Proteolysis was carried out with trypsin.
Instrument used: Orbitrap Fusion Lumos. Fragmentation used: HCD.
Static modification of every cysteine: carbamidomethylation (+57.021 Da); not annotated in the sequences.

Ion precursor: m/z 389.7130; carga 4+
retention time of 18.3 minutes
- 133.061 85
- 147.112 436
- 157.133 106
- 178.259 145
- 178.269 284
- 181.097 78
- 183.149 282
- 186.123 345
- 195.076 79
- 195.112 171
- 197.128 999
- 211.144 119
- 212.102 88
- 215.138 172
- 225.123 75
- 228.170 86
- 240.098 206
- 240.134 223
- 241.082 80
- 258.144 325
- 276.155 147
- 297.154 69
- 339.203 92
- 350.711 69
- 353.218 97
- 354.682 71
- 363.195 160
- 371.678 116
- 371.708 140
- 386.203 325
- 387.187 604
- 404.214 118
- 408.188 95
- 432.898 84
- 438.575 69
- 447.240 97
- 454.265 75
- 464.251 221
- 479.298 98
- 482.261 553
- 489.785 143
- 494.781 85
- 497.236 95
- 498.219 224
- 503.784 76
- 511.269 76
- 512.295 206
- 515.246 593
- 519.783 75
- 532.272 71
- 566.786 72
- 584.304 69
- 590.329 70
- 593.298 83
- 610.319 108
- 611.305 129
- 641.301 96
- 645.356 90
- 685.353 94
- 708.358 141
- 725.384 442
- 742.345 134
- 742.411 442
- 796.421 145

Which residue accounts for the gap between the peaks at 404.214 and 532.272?
The gap equals 128.058 and corresponds to glutamine (Q), which has a residue mass of 128.059.

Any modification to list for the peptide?
No, none.

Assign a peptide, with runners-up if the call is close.
EIKEEGKPLQQEK
P(correct): 99%

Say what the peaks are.
147.112 = y1 | 183.149 = int. PL-CO | 186.123 = int. GK | 211.144 = int. PL | 215.138 = a2 | 225.123 = b2-H2O | 258.144 = y2-H2O | 276.155 = y2 | 339.203 = int. PLQ | 353.218 = b3-H2O | 363.195 = y6-NH3²⁺ | 371.708 = y6²⁺ | 386.203 = y3-H2O | 387.187 = y3-NH3 | 404.214 = y3 | 438.575 = y11³⁺ | 447.240 = b8-H2O²⁺ | 482.261 = b4-H2O | 503.784 = b9-H2O²⁺ | 515.246 = y4-NH3 | 519.783 = y9-H2O²⁺ | 532.272 = y4 | 584.304 = y10-H2O²⁺ | 611.305 = b5-H2O | 645.356 = y5 | 725.384 = y6-NH3 | 742.411 = y6 | 796.421 = b7-H2O

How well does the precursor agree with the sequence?
The deviation from the calculated m/z of 389.7136 is -1.6 ppm.